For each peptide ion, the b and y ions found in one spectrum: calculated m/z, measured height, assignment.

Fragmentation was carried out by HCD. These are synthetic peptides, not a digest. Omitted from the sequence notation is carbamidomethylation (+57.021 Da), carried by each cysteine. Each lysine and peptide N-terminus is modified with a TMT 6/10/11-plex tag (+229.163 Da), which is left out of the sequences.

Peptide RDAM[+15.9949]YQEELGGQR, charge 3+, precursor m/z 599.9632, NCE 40
175.12	71	y(1)
193.64	10	b(1)^2
251.15	70	b(2)^2
265.66	3	y(5)^2
286.67	20	b(3)^2
303.18	5	y(2)
360.20	20	y(3)
386.27	6	b(1)
417.22	100	y(4)
441.72	4	b(5)^2
501.30	10	b(2)
505.75	10	b(6)^2
530.30	86	y(5)
570.27	11	b(7)^2
572.34	9	b(3)
634.79	15	b(8)^2
659.35	73	y(6)
691.33	2	b(9)^2
719.37	3	b(4)
719.85	2	b(10)^2
748.36	2	b(11)^2
788.39	79	y(7)
882.43	6	b(5)
916.45	24	y(8)
1010.49	2	b(6)
1079.51	14	y(9)
1268.58	2	b(8)

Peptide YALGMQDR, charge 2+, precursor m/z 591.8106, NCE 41
175.12	100	y(1)
290.15	7	y(2)
393.23	39	b(1)
418.20	4	y(3)
464.27	46	b(2)
549.24	3	y(4)
577.35	26	b(3)
606.27	14	y(5)
634.38	74	b(4)
719.35	11	y(6)
765.42	16	b(5)
790.39	23	y(7)
893.48	5	b(6)

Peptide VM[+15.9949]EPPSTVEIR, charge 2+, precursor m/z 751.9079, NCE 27
175.12	32	y(1)
288.20	100	y(2)
329.24	44	b(1)
417.25	3	y(3)
449.75	3	y(8)^2
476.27	9	b(2)
516.31	1	y(4)
605.32	49	b(3)
617.36	1	y(5)
702.37	3	b(4)
801.45	4	y(7)
886.45	3	b(6)
898.50	62	y(8)
987.50	4	b(7)
1027.54	6	y(9)
1086.57	6	b(8)
1174.58	10	y(10)
1215.61	25	b(9)
1328.70	6	b(10)

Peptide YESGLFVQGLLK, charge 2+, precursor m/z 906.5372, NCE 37
376.28	100	y(1)
393.23	48	b(1)
489.36	57	y(2)
522.28	60	b(2)
602.44	17	y(3)
609.31	26	b(3)
659.47	66	y(4)
666.33	54	b(4)
779.41	87	b(5)
787.52	52	y(5)
886.59	34	y(6)
926.48	95	b(6)
1025.55	55	b(7)
1033.66	31	y(7)
1146.74	6	y(8)
1153.61	32	b(8)
1203.77	14	y(9)
1210.63	30	b(9)
1290.80	19	y(10)
1323.71	27	b(10)
1419.84	14	y(11)
1436.80	14	b(11)